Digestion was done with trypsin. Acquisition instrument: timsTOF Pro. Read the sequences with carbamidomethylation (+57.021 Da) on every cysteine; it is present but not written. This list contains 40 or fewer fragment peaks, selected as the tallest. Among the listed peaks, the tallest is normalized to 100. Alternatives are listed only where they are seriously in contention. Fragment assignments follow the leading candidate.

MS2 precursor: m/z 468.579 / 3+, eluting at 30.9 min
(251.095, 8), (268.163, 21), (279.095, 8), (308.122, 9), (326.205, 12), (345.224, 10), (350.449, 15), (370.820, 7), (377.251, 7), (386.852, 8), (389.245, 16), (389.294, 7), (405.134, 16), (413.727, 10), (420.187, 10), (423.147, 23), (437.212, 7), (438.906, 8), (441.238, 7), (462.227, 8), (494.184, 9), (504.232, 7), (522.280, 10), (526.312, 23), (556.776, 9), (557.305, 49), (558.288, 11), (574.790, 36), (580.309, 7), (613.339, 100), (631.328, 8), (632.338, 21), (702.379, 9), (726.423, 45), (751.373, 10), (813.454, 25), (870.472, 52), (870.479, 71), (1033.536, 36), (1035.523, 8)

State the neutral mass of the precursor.
M = (m/z − 1.00728) × 3 = 1402.715 Da.

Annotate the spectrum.
y5 (613.339); y8 (870.479); y6 (726.423); y9 (1033.536); y10++ (574.790); y7 (813.454); internal DYGS (423.147); y4 (526.312); y3 (389.245); internal YGS (308.122); y11++ (631.328); internal DY (279.095)

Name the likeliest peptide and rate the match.
AALDYGSLSHLTR
Certainty: almost certain, 99%
Alternatives: none

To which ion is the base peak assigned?
Peak m/z 613.339 -> y5: the last 5 residues (SHLTR), charge 1+.

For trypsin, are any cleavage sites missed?
No missed cleavages.

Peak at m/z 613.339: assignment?
The signal at m/z 613.339 is annotated y5: the last 5 residues (SHLTR), charge 1+.

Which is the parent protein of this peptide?
tRNA (cytidine(34)-2'-O)-methyltransferase (trmL, A0A0H3C4U6), residues 46 to 58.